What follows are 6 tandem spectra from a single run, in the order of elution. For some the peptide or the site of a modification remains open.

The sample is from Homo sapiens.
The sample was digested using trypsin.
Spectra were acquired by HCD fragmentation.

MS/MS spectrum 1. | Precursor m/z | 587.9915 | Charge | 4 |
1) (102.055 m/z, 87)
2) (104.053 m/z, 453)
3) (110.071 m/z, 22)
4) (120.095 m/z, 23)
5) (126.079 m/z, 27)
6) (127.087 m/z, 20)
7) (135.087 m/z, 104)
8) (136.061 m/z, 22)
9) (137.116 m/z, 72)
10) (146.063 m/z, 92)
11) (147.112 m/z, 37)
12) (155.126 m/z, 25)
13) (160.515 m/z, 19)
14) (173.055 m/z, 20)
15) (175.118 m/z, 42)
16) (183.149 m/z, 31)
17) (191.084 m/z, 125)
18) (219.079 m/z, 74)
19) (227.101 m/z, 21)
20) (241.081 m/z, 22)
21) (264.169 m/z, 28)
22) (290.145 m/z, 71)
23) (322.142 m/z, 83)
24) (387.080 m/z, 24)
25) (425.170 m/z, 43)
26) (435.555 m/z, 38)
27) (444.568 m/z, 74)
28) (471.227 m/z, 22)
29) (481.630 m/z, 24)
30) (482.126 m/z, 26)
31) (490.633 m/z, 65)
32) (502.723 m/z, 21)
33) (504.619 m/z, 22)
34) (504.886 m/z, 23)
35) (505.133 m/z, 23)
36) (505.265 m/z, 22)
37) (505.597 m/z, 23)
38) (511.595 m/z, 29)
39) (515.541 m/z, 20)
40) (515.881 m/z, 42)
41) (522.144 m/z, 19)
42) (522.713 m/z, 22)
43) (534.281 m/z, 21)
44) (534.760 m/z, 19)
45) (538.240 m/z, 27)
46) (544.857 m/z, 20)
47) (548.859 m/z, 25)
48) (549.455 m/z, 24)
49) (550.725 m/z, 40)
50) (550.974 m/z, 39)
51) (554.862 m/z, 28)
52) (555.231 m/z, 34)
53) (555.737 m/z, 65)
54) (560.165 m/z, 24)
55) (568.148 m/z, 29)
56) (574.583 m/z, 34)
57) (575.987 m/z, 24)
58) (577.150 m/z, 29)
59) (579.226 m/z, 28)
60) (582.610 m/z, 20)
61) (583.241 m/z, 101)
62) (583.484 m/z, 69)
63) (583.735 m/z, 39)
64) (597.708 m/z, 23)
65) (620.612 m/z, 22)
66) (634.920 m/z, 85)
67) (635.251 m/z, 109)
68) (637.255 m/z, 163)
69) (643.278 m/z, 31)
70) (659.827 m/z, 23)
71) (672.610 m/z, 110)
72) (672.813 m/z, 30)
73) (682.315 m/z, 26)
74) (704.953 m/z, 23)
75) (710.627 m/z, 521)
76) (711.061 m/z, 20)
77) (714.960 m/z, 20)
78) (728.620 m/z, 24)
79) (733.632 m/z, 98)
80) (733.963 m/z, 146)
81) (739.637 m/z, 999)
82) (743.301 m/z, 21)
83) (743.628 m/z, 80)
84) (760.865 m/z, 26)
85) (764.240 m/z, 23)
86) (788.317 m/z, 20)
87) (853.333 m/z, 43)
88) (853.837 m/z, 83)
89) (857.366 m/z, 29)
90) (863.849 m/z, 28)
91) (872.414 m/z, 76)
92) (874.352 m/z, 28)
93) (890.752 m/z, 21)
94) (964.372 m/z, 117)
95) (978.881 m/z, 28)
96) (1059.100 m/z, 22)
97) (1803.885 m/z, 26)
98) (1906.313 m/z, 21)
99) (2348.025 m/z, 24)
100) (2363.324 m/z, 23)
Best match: MSNLENDRDERDDDSHEDR via the M+1 peak, 90%
Formula: C88H138N32O42S
Protein match: VWFA and cache domain-containing protein 1 (CACHD1, Q5VU97)
Order not fixed by the main ion series: E5-D9, E10-D14, S15-E17
Peaks accounted for: 102.055 -> Imm-E | 104.053 -> Imm-M | 110.071 -> Imm-H | 175.118 -> y1 | 191.084 -> a2 | 219.079 -> b2 | 290.145 -> y2 | 322.142 -> y5++ | 425.170 -> y10+++ | 538.240 -> y4-H2O | 583.241 -> p-H2O++++ | 583.484 -> p-NH3++++ | 583.735 -> p-NH3++++ M+1 | 634.920 -> y15+++ | 635.251 -> y15+++ M+1 | 637.255 -> y10++ | 643.278 -> y5 | 672.610 -> y16+++ | 710.627 -> y17+++ | 739.637 -> y18+++ | 853.333 -> b14++ | 853.837 -> b14++ M+1

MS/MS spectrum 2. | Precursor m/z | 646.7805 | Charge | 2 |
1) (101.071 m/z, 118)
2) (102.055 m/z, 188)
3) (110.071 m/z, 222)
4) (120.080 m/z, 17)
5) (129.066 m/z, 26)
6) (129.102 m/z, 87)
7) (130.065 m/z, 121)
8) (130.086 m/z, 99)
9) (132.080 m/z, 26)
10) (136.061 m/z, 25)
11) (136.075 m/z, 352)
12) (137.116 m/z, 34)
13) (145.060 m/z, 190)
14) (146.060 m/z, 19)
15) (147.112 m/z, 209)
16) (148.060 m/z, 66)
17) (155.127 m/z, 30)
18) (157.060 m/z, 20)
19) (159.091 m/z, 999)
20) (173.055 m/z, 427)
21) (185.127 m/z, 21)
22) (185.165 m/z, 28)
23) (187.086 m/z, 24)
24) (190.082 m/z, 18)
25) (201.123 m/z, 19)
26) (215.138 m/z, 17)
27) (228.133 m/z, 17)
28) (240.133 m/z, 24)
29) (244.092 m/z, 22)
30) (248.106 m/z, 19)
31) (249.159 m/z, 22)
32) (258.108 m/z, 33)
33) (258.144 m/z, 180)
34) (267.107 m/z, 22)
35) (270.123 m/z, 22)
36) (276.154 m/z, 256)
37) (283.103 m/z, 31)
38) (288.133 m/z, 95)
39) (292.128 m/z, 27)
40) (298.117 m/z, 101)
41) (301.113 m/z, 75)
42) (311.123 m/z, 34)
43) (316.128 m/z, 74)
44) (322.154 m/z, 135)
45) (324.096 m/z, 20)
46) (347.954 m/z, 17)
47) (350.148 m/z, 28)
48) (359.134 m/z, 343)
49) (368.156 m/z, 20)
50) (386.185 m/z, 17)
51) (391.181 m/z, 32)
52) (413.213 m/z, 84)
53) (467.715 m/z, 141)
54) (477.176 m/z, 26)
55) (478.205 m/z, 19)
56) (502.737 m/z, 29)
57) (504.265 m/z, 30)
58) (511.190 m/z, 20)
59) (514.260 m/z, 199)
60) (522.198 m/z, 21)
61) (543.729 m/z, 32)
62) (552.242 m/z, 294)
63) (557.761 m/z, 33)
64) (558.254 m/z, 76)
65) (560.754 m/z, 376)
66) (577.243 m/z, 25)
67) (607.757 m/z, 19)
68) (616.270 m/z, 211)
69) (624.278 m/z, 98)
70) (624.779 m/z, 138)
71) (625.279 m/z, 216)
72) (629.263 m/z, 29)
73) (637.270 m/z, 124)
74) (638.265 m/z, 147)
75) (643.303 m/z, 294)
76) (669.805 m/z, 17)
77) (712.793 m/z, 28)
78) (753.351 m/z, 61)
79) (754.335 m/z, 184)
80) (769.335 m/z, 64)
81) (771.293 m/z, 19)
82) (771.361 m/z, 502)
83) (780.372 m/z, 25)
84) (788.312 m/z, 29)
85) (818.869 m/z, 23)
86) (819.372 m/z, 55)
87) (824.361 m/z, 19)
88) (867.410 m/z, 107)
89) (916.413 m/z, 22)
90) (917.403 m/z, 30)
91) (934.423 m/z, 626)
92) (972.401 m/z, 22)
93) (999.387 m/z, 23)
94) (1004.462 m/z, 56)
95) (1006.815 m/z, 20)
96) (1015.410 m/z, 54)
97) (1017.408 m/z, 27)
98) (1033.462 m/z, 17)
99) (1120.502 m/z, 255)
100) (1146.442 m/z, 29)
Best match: (+43.01)-EWYQETHEK, 99%
Formula: C57H77N15O20
Protein match: Microtubule-associated protein 1B (MAP1B, P46821)
Order not fixed by the main ion series: none
Peaks accounted for: 101.071 -> Imm-Q | 102.055 -> Imm-E | 110.071 -> Imm-H | 129.102 -> y1-H2O | 130.086 -> y1-NH3 | 136.075 -> Imm-Y | 145.060 -> a1 | 147.112 -> y1 | 159.091 -> Imm-W | 173.055 -> b1 | 258.108 -> QE internal | 258.144 -> y2-H2O | 267.107 -> HE internal | 276.154 -> y2 | 292.128 -> YQ internal | 322.154 -> y5++ | 350.148 -> WY internal | 359.134 -> b2 | 368.156 -> ETH internal | 386.185 -> y6++ | 413.213 -> y3 | 467.715 -> y7++ | 478.205 -> WYQ internal | 514.260 -> y4 | 522.198 -> b3 | 552.242 -> y8-NH3++ | 560.754 -> y8++ | 638.265 -> p-NH3++ | 643.303 -> y5 | 753.351 -> y6-H2O | 754.335 -> y6-NH3 | 771.361 -> y6 | 916.413 -> y7-H2O | 917.403 -> y7-NH3 | 934.423 -> y7 | 999.387 -> b7-H2O | 1017.408 -> b7 | 1120.502 -> y8 | 1146.442 -> b8

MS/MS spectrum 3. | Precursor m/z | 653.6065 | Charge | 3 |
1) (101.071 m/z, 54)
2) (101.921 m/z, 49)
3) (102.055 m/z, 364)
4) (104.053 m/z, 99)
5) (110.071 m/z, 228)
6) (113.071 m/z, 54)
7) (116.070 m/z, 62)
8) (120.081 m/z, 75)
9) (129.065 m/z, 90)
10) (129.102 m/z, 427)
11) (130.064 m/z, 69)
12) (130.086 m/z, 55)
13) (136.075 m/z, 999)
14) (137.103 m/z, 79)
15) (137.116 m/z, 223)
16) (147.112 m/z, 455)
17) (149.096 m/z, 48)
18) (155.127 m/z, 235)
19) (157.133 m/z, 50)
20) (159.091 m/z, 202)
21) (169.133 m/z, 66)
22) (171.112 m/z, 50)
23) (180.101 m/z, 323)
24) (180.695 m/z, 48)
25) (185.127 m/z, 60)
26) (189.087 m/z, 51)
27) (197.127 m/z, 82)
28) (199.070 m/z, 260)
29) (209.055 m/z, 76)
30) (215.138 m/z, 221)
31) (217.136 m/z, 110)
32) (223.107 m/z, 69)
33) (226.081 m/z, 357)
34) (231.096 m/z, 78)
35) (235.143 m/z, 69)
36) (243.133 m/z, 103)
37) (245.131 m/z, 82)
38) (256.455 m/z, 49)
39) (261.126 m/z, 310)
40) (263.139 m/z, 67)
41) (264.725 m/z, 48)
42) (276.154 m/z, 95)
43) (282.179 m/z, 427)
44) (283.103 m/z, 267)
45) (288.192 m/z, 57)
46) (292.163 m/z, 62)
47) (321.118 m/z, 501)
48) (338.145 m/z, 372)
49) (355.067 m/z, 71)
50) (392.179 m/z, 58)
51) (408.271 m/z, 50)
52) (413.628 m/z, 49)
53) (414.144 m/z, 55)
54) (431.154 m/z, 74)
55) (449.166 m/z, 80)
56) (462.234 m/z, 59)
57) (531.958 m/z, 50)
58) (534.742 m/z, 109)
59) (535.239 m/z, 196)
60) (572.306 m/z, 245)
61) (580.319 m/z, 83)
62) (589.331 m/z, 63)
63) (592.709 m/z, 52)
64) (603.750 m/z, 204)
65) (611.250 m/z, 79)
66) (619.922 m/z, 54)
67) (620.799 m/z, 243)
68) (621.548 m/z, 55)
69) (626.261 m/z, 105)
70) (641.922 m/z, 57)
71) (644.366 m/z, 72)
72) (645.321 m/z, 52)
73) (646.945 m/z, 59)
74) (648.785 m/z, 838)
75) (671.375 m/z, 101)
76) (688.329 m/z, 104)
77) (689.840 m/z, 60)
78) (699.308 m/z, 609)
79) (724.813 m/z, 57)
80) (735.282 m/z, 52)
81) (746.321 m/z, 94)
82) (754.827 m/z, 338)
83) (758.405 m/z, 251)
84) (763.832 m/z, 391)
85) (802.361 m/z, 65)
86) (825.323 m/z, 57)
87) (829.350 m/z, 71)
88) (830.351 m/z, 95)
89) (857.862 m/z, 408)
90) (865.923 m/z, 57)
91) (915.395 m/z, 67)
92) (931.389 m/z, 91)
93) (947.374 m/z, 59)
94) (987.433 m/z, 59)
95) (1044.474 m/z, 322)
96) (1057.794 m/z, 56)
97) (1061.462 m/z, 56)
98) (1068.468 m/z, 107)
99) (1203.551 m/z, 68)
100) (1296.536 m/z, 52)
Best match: ENGMETPMHENPEWEK via the M+1 peak, 90%
Formula: C82H120N22O30S2
Protein match: Leukocyte receptor cluster member 8 (LENG8, Q96PV6)
Order not fixed by the main ion series: E1-N2, P7-M8, H9-E10, P12-E13
Peaks accounted for: 102.055 -> a1 | 104.053 -> Imm-M | 110.071 -> Imm-H | 129.102 -> y1-H2O | 130.086 -> y1-NH3 | 147.112 -> y1 | 159.091 -> Imm-W | 223.107 -> y3-NH3++ | 226.081 -> b2-H2O | 276.154 -> y2 | 283.103 -> b3-H2O | 414.144 -> b4-H2O | 462.234 -> y3 | 534.742 -> y8++ | 535.239 -> y8++ M+1 | 648.785 -> y10++ | 688.329 -> y5 | 699.308 -> y11++ | 754.827 -> y12-H2O++ | 763.832 -> y12++ | 802.361 -> y6 | 829.350 -> y13++ | 857.862 -> y14++ | 1068.468 -> y8

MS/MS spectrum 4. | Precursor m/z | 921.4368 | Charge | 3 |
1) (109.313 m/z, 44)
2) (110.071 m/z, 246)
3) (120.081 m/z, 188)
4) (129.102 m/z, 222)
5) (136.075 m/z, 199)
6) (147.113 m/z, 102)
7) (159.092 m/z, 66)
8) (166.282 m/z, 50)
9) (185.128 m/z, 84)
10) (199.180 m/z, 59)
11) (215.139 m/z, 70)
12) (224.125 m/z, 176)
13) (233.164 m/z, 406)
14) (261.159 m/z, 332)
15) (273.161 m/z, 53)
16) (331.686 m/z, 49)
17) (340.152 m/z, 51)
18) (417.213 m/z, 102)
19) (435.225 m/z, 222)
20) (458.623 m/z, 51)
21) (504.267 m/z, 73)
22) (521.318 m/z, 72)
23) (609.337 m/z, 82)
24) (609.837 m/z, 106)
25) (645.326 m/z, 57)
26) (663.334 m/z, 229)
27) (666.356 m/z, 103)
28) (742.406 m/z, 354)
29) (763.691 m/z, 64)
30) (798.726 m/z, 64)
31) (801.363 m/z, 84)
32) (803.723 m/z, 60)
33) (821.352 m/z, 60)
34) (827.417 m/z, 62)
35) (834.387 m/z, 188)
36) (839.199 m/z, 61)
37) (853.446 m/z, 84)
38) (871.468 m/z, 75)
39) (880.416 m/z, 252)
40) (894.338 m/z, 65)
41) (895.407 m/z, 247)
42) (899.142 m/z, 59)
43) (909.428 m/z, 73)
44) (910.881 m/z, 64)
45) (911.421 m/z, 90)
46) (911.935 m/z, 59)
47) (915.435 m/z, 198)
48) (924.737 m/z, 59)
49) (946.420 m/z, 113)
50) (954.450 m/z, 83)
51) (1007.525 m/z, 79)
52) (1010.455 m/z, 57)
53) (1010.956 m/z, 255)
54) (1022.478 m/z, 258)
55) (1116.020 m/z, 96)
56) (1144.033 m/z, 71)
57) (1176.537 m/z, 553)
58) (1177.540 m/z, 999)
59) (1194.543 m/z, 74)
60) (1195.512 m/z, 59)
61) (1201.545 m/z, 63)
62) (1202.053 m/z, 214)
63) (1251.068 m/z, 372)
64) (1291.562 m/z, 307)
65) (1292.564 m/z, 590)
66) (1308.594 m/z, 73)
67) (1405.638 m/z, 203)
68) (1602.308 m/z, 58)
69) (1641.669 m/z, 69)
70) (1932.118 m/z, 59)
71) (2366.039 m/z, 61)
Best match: FIVDGWHEMDAENPLHQPSPSLNK via the M+1 peak, 90%
Formula: C123H181N33O38S
Protein match: Hydroxyacyl-coenzyme A dehydrogenase, mitochondrial (HADH, Q16836)
Order not fixed by the main ion series: F1-I2, G5-W6, H7-E12, P18-S21
Peaks accounted for: 110.071 -> Imm-H | 120.081 -> Imm-F | 129.102 -> y1-H2O | 147.113 -> y1 | 159.092 -> Imm-W | 233.164 -> a2 | 261.159 -> b2 | 504.267 -> y9++ | 609.337 -> y11++ | 609.837 -> y11++ M+1 | 666.356 -> y12++ | 742.406 -> y7 | 801.363 -> y21+++ | 821.352 -> b14++ | 834.387 -> y22+++ | 853.446 -> y8-NH3 | 880.416 -> y16-H2O++ | 915.435 -> p-NH3+++ | 946.420 -> b16++ | 1007.525 -> y9 | 1010.455 -> b17++ | 1010.956 -> b17++ M+1 | 1022.478 -> y18++ | 1144.033 -> y20++ | 1194.543 -> b21++ | 1201.545 -> y21++ | 1202.053 -> y21++ M+1 | 1251.068 -> b22++

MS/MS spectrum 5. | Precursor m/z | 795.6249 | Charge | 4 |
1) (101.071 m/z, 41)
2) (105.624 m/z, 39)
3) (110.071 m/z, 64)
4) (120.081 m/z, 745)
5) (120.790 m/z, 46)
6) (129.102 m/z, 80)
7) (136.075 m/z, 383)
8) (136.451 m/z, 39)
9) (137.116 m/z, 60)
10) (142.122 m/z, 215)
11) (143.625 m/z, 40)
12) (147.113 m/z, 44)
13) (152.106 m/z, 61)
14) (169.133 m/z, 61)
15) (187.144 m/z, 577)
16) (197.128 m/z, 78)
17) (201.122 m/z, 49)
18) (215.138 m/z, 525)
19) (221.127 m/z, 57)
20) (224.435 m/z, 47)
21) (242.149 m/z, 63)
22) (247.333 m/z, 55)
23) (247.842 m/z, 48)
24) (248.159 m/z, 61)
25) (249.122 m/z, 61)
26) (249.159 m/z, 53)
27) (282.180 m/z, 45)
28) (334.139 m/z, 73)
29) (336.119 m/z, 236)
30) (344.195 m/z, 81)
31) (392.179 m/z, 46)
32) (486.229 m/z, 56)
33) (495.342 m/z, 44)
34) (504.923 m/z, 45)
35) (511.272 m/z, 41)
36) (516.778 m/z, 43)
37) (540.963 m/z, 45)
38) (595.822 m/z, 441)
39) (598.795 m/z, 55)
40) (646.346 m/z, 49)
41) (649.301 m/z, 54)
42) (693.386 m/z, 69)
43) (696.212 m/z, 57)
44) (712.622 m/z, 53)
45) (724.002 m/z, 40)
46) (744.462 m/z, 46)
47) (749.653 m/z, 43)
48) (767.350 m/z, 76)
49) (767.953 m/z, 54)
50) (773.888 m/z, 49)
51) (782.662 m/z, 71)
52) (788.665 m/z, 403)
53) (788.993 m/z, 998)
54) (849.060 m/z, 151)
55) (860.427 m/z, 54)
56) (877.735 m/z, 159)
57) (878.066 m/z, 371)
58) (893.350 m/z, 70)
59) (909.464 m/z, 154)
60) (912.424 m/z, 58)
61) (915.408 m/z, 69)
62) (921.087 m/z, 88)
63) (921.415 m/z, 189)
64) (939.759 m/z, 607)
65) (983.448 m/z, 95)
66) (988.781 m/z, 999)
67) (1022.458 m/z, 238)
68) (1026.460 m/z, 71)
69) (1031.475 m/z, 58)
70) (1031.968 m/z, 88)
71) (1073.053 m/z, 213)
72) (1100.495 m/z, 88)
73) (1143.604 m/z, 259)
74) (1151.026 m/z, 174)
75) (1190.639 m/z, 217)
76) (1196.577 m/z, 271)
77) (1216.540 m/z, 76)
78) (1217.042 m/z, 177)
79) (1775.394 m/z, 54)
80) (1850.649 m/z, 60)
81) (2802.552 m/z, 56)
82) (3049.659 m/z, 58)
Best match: LTFGESLMTHAMTFTAVSEKDDQ(+0.98)DGAFTK, 75%; LTFGESLMTHAMTFTAVSEKDDQDGAFTK via the M+1 peak, 15%
Protein match: Bleomycin hydrolase (BLMH, Q13867)
Peaks accounted for, assuming the first: 110.071 -> Imm-H | 120.081 -> Imm-F | 129.102 -> y1-H2O | 147.113 -> y1 | 187.144 -> a2 | 197.128 -> b2-H2O | 215.138 -> b2 | 248.159 -> y2 | 334.139 -> FGE internal | 344.195 -> b3-H2O | 767.350 -> y7 | 849.060 -> y23+++ | 878.066 -> y24+++ | 921.087 -> y25+++ | 921.415 -> y25+++ M+1 | 1031.968 -> y19++ | 1100.495 -> y20++ | 1151.026 -> y21++ | 1216.540 -> y22++ | 1217.042 -> y22++ M+1

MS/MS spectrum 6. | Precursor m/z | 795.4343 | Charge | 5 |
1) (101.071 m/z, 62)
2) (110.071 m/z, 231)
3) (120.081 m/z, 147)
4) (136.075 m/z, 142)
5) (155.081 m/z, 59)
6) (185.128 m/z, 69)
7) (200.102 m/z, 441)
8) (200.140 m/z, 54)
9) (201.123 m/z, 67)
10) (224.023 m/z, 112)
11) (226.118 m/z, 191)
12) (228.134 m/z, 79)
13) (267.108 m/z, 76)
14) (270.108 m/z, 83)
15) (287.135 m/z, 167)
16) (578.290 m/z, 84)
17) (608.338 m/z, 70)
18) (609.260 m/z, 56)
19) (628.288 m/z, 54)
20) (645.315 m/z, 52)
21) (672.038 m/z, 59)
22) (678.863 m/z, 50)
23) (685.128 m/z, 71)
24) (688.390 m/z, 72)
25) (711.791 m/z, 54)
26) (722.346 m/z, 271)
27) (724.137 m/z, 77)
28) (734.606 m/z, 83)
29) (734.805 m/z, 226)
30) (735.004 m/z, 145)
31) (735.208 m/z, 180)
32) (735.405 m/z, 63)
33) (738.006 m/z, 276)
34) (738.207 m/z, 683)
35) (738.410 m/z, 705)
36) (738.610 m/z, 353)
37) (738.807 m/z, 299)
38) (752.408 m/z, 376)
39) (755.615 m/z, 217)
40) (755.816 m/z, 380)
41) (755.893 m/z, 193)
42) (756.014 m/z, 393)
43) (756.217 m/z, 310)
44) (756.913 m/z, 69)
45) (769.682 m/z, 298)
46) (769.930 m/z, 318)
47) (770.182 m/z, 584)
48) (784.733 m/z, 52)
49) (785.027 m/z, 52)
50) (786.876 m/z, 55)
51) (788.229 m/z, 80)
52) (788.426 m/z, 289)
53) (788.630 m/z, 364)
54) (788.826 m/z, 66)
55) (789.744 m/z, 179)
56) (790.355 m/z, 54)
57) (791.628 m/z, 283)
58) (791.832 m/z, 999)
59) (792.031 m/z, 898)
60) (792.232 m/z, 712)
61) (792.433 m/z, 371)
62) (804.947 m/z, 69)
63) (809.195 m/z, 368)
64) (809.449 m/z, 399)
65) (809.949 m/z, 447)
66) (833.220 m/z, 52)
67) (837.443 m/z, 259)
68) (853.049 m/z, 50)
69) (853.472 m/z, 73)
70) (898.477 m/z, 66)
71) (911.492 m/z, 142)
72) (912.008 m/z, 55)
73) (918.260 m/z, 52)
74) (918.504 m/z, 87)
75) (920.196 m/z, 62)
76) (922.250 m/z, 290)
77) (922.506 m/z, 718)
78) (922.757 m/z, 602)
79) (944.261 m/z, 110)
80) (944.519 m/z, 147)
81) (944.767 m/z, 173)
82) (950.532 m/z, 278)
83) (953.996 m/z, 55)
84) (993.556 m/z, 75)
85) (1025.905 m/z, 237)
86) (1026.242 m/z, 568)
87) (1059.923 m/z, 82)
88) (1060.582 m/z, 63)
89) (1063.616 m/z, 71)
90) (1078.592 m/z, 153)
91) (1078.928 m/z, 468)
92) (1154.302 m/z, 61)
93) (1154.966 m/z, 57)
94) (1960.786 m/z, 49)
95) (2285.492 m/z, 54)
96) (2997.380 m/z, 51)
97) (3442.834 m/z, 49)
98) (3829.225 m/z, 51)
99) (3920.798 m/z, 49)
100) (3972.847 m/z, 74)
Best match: QASPQNLGTPGLLHPQTSPLLHSLVGQHILSVQQFTK via the M+1 peak, 85%; other, 15%
Formula: C178H287N51O52
Protein match: Multifunctional protein CAD (CAD, P27708)
Order not fixed by the main ion series: Q1-A2, P4-Q5, N6-L7, G8-T9, G11-H14, P15-L21, H22-H28, S31-K37
Peaks accounted for: 101.071 -> a1 | 110.071 -> Imm-H | 120.081 -> Imm-F | 200.102 -> b2 | 270.108 -> b3-NH3 | 287.135 -> b3 | 609.260 -> b6-NH3 | 722.346 -> b7-NH3 | 738.006 -> y34^5 | 738.207 -> y34^5 M+1 | 738.410 -> y34^5 M+2 | 738.610 -> y34^5 M+3 | 791.628 -> p-H2O^5 | 791.832 -> p-NH3^5 | 792.031 -> p-NH3^5 M+1 | 792.232 -> p-NH3^5 M+2 | 792.433 -> p-NH3^5 M+3 | 837.443 -> y7 | 853.472 -> y23+++ | 911.492 -> y16++ | 950.532 -> y8 | 953.996 -> b19-H2O++ | 993.556 -> y27+++ | 1025.905 -> y28+++ | 1026.242 -> y28+++ M+1 | 1063.616 -> y9 | 1078.592 -> y30+++ | 1078.928 -> y30+++ M+1 | 1154.302 -> y32+++